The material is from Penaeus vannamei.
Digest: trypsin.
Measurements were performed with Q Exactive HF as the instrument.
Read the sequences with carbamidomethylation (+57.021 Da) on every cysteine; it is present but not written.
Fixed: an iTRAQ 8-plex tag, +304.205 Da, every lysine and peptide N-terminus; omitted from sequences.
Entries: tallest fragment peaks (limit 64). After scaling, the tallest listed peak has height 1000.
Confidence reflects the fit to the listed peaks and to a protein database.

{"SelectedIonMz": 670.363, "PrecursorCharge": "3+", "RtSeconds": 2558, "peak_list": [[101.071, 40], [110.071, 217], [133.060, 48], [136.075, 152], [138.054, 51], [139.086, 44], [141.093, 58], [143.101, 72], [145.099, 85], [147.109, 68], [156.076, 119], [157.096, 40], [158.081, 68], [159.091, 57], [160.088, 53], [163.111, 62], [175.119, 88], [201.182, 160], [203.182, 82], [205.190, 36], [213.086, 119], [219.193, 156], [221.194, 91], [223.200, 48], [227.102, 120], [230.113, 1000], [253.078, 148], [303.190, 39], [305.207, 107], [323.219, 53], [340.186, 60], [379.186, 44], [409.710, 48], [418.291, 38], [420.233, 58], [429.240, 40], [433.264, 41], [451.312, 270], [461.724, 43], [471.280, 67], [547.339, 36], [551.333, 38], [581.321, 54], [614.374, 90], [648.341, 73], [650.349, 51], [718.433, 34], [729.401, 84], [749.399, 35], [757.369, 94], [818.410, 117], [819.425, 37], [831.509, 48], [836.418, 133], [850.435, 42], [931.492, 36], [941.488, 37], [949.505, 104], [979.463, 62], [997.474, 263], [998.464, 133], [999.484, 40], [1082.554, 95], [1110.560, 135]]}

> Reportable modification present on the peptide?
Yes, the following: oxidation on M9.

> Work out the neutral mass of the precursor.
Neutral mass = 3 × (m/z − 1.00728) = 2008.067 Da.

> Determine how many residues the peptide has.
Residues: 12.

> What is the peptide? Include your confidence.
DLDSTILAM(ox)DYK (0.99)

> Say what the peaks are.
451.312 is y1, 614.374 is y2, 729.401 is y3, 420.233 is b1, 648.341 is b3, 836.418 is b5, 949.505 is b6, 818.410 is b5-H2O, 931.492 is b6-H2O, 136.075 is imm. Y, 305.207 is whole tag

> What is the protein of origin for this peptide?
Serpin 3 (A0A0A0U6U7), residues 247 to 258 (shared; other genes: 1).